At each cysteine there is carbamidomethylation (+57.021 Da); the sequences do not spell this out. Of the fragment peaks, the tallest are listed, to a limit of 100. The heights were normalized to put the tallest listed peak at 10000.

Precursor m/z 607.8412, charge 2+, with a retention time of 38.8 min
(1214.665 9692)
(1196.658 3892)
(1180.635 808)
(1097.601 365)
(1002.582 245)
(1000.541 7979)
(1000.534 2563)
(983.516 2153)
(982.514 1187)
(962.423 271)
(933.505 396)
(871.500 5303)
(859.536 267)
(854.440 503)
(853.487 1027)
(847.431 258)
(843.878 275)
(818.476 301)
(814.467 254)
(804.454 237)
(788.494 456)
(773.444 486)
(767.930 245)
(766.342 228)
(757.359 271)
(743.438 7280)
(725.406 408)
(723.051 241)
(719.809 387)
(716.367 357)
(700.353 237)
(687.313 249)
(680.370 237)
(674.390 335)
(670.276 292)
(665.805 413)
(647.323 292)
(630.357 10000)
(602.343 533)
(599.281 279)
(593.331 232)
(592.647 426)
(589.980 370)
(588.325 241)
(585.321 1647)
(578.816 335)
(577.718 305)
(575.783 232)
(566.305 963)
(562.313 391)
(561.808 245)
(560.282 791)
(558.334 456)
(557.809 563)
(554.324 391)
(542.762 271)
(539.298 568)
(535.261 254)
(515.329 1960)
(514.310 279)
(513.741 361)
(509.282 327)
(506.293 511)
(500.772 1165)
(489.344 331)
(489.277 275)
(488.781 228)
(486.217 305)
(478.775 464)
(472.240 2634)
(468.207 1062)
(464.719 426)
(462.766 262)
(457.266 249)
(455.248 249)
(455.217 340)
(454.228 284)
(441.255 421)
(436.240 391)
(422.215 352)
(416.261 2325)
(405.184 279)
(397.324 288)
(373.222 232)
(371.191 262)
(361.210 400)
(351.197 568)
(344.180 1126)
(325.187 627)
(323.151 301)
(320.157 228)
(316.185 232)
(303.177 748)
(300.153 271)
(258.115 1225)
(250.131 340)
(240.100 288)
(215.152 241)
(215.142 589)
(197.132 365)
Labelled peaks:
197.132	b2-H2O
215.142	b2
303.177	y2
316.185	a3
344.180	b3
371.191	int(LEQ)
416.261	y3
454.228	b4-H2O
455.217	b4-NH3
472.240	b4
486.217	int(EQID)
500.772	y8++
515.329	y4
585.321	b5
630.357	y5
700.353	b6
743.438	y6
853.487	y7-H2O
871.500	y7
983.516	y8-NH3
1000.541	y8
Plausible peptides:
#1 TLEQIDVIQR - 99%
Modified residues: none | Formula: C52H91N15O18 | Calculated monoisotopic mass: 1213.6667 Da | Precursor error: +1.0 ppm | Matched intensity: 51% | Cleavages seen: 7 of 9 | Protein: Dipeptidase 1 (DPEP1, Q3SZM7) | Neutral mass: 1213.668 Da | Order not shown by the fragments: T1-L2, Q9-R10

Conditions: organism=Bos taurus. Experimental condition: material: feces; setting: rewilded free-ranging herd, forest and coastal foraging; extract: microbial cell protein, in-gel tryptic digest. Digestion enzyme: trypsin. Analysis was carried out on timsTOF Pro.